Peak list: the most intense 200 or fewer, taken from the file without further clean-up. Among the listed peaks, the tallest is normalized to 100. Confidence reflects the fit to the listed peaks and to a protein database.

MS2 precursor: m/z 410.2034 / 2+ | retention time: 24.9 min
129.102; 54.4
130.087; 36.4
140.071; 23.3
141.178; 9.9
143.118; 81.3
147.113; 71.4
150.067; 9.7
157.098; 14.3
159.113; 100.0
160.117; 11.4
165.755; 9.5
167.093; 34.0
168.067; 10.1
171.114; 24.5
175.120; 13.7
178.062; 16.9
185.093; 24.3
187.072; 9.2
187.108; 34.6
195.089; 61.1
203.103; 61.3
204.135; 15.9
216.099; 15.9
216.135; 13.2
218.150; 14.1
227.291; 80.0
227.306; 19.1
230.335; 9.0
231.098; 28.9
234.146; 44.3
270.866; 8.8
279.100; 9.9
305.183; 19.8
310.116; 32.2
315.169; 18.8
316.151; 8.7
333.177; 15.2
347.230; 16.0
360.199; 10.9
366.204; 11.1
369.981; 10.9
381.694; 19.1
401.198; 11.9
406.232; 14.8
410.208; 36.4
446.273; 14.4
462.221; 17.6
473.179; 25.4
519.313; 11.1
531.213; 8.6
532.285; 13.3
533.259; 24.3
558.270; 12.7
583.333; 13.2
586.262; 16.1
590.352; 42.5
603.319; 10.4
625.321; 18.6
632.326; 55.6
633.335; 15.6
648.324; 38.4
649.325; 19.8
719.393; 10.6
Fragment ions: 147.113 y1 | 234.146 y2 | 347.230 y3 | 625.321 y5 | 381.694 y6(2+) | 195.089 b2 | 310.116 b3 | 473.179 b4 | 586.262 b5 | 129.102 y1-18 | 130.087 y1-17 | 216.135 y2-18 | 167.093 a2 | 558.270 a5 | 401.198 p-18(2+) | 410.208 p(2+)
Match: GHDYLSK - high, 99%
Modified residues: none; Molecular formula: C36H54N10O12; Calculated mass: 818.3923 Da; Mass error: -0.0 ppm; Bonds covered: 6 of 6; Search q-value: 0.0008; Order not fixed by the main ion series: none

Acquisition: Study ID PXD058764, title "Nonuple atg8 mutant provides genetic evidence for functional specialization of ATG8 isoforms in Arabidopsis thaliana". The sample was prepared from Arabidopsis thaliana. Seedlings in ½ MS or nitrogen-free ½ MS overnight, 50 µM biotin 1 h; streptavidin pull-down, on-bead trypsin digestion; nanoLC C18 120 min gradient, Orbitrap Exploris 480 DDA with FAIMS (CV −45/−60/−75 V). Experimental condition: strain: Col-0; material: seedlings, 7-day-old; extract: streptavidin pull-down of biotinylated proteins, on-bead trypsin digest. Proteolysis was carried out with trypsin. Spectra from Orbitrap Exploris 480, fragmentation method HCD.